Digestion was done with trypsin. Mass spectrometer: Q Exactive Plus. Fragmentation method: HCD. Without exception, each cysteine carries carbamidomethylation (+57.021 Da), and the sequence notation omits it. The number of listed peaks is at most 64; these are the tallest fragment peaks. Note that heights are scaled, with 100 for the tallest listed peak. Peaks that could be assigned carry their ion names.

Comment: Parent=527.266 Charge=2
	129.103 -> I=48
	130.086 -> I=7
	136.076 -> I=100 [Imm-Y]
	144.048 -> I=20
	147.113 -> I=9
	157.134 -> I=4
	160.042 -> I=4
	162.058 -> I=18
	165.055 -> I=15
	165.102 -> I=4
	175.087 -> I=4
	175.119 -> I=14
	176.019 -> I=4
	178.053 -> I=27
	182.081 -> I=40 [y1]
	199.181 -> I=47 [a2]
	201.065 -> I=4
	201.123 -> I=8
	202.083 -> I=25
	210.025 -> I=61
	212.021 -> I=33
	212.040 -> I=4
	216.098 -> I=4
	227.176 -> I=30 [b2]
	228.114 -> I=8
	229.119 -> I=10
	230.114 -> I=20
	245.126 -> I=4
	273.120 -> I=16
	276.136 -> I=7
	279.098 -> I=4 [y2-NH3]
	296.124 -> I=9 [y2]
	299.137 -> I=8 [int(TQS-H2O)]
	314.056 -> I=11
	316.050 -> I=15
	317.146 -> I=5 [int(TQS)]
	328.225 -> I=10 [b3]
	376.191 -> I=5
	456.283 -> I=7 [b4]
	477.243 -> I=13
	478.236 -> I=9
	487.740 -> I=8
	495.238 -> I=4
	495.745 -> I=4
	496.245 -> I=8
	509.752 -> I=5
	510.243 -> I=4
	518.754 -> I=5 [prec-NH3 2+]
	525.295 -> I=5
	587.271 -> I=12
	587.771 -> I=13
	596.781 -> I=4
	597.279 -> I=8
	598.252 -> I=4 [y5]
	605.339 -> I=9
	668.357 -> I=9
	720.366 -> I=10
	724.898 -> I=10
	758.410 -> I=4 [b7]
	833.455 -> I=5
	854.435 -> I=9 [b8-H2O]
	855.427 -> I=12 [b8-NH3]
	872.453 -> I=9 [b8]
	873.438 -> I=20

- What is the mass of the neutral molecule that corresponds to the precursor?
  Take the m/z, subtract 1.00728, multiply what remains by 2, and you get 1052.517 Da.

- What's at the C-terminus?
  That is tyrosine (Y).

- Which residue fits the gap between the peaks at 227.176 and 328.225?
  Between the peaks lies a gap of 101.049, matching threonine (T), for which the residue mass is 101.048.

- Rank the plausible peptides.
  LLTQSTNNY
Estimated confidence: 0.98